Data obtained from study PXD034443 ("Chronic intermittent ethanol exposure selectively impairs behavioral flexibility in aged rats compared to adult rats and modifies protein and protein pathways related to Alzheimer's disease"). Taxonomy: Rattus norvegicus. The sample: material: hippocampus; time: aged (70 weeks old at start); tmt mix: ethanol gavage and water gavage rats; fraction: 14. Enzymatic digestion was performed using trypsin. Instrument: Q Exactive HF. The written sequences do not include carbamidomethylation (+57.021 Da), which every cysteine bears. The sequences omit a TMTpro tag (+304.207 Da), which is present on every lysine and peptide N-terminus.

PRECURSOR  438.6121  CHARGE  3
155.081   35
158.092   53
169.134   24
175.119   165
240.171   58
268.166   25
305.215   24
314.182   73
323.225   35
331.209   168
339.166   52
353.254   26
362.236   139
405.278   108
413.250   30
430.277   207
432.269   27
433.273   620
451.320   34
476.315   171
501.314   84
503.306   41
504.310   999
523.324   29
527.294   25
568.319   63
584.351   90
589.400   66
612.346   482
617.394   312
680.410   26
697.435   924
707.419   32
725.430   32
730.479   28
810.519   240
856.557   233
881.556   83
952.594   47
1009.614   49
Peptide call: GAALIT(-18.01)AVGVR (90%)
Molecular formula: C53[13C]7H105N15[15N]2O15
Calculated monoisotopic mass: 1312.8152 Da
Matched intensity: 79%
Backbone bonds with an ion: 9 of 10
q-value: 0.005
Organism: Rattus norvegicus
Precursor neutral mass: 1312.814 Da
Residues whose order the peaks leave open: G9-V10
Fragment assignments:
155.081	internal T(-18.01)A
158.092	y1-17
175.119	y1
268.166	internal IT(-18.01)A
305.215	intact tag
314.182	y3-17
331.209	y3
362.236	b1
405.278	a2
413.250	y4-17
430.277	y4
433.273	b2
476.315	a3
501.314	y5
504.310	b3
584.351	y6
589.400	a4
617.394	b4
680.410	y7-17
697.435	y7
730.479	b5
810.519	y8
881.556	y9
952.594	y10